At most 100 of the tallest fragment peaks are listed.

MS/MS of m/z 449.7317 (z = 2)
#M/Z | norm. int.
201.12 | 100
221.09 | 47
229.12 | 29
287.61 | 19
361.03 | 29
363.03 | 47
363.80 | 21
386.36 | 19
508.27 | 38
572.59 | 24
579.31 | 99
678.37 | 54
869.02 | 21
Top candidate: GYVAFWR
Estimated probability: 0.95
Modified residues: none | Elemental formula: C45H59N11O9 | Theoretical neutral mass: 897.4497 Da | Precursor error: -1.0 ppm | Share of listed intensity explained: 44% | Bonds covered: 3 of 6 | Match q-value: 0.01 | Protein: DUF427 domain-containing protein (L3556_05650, A0ABT6EXA2) | Residues: 82-88 | Neutral mass: 897.449 Da
Identified fragments: 508.27 y3 | 579.31 y4 | 678.37 y5 | 221.09 b2

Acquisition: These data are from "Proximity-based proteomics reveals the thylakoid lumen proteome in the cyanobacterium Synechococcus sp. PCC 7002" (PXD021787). The study covers Synechococcus sp. and Picosynechococcus sp. PCC 7002. Experimental condition: strain: PCC 7002; material: cells; medium: A+ medium, 37 °C, continuous light; treatment: biotin-phenol 2.5 mM 30 min then H2O2 10 mM 1 min (APEX2 labelling); extract: streptavidin enrichment of biotinylated proteins, on-bead trypsin digest. Digest: trypsin. Acquisition was done on Q Exactive HF-X. Fragments with a clear isotope pattern were recalculated as singly charged ions.